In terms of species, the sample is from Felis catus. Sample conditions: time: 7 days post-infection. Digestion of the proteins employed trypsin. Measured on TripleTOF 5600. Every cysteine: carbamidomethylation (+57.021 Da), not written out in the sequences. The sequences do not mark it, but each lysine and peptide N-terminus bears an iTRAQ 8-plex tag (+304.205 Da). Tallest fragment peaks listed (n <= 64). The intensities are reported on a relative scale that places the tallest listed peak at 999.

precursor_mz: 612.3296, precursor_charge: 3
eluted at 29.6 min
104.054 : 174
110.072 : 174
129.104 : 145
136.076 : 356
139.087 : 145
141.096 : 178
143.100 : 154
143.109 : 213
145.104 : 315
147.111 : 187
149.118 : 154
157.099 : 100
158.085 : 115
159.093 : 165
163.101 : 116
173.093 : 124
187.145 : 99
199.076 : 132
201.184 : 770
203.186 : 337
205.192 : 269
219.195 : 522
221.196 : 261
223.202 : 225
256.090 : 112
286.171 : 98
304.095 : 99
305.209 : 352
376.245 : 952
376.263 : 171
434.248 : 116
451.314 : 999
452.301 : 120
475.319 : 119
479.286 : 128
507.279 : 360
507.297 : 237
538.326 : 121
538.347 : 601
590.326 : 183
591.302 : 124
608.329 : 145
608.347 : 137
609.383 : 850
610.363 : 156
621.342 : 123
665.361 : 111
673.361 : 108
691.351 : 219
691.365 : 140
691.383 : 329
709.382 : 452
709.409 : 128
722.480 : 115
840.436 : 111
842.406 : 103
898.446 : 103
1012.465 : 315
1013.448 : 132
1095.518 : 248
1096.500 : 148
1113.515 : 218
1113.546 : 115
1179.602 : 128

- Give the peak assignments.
  immonium M at 104.05 | internal MGD at 304.10 | intact tag at 305.21 | b1 at 376.25 | y1 at 451.31 | a2 at 479.29 | b2 at 507.28 | y2 at 538.35 | b3-H2O at 590.33 | b3 at 608.33 | y3 at 609.38 | b4-H2O at 691.37 | b4 at 709.38 | b7 at 1012.47 | b8-H2O at 1095.52 | b8 at 1113.52

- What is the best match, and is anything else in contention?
  * AMTTMGDTLASK (prob. 99%)